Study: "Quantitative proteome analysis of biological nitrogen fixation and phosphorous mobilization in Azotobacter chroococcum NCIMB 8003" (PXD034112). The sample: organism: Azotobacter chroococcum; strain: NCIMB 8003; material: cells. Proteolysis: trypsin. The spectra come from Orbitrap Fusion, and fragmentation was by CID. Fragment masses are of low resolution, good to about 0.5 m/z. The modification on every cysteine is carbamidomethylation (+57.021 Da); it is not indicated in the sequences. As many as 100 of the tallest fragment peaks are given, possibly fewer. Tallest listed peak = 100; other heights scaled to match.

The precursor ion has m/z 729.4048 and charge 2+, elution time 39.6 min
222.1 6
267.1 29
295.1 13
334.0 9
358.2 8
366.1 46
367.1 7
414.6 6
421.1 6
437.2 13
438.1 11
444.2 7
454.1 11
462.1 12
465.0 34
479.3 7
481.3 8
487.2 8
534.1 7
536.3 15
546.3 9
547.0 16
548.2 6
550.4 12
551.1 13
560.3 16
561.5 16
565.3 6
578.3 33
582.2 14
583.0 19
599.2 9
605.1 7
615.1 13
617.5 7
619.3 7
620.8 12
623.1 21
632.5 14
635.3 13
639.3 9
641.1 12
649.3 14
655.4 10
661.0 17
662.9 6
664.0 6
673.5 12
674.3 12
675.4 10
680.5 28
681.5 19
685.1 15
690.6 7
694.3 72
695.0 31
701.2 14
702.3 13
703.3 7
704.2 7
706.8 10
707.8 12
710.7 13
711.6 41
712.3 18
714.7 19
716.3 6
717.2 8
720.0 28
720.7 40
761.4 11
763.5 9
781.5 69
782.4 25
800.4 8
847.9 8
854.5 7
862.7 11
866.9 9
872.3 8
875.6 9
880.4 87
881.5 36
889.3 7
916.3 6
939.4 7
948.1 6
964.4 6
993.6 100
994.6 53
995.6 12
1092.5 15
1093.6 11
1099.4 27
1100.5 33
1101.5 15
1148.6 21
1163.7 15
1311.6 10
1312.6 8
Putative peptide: MYAVIVTGGKQYK, probability 99%
Modified residues: none; Monoisotopic mass: 1456.7748 Da; Precursor mass error: +13.9 ppm; Explained intensity: 41%; Stretches of unproven order: M1-Y2, G8-Q11
Assignments:
mz,ion
267.1,a2
295.1,b2
366.1,b3
367.1,b3+i
437.2,a4
547.0,y10²⁺
550.4,a5
560.3,b5-H2O
578.3,b5
649.3,a6
680.5,y6
720.7,precursor-H2O²⁺
781.5,y7
782.4,y7+i
880.4,y8
881.5,y8+i
993.6,y9
994.6,y9+i
1148.6,b11
1163.7,y11
1311.6,b12
1312.6,b12+i